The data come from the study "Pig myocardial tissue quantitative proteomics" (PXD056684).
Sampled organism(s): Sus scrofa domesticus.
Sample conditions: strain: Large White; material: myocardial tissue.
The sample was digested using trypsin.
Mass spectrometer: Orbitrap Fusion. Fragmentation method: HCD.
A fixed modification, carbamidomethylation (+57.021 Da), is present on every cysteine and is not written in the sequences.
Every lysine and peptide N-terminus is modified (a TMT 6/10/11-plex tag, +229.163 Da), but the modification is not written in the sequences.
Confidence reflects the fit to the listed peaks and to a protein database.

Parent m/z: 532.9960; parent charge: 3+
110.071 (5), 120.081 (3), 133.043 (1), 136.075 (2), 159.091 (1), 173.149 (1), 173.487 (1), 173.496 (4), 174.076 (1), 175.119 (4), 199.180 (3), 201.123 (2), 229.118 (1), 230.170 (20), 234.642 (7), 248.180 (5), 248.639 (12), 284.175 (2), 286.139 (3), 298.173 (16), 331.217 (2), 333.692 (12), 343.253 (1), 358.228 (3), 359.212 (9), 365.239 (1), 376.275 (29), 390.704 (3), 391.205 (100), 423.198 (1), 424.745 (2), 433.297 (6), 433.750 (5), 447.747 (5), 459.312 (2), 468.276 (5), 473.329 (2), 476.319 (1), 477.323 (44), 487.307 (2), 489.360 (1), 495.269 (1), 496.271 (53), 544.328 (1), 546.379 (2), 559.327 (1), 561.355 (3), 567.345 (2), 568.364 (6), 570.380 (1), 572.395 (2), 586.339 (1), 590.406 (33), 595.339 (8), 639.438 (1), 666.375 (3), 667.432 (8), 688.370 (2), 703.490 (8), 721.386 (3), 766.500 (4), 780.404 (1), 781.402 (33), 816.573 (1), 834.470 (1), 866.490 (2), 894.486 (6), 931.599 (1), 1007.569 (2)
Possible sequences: {"EHVADLLLTK": "firm, 99%"}
Modifications: only the fixed ones | Chemical formula: C67[13C]8H127N15[15N]2O20 | Precursor error: +0.6 ppm | Intensity explained: 81% | Cleavages seen: 9 of 9 | Residues the ladder does not order: none
Assigned peaks:
| m/z | ion |
|---|---|
| 376.28 | y1 |
| 477.32 | y2 |
| 590.41 | y3 |
| 703.49 | y4 |
| 816.57 | y5 |
| 931.60 | y6 |
| 359.21 | b1 |
| 496.27 | b2 |
| 248.64 | b2²⁺ |
| 595.34 | b3 |
| 298.17 | b3²⁺ |
| 666.38 | b4 |
| 333.69 | b4²⁺ |
| 781.40 | b5 |
| 391.21 | b5²⁺ |
| 894.49 | b6 |
| 447.75 | b6²⁺ |
| 1007.57 | b7 |
| 459.31 | y2-H2O |
| 572.40 | y3-H2O |
| 331.22 | a1 |
| 468.28 | a2 |
| 567.35 | a3 |
| 866.49 | a6 |
| 201.12 | int(DL-CO) |
| 229.12 | int(DL) |
| 286.14 | int(VAD) |
| 423.20 | int(HVAD) |
| 110.07 | immonium H |
| 230.17 | intact tag |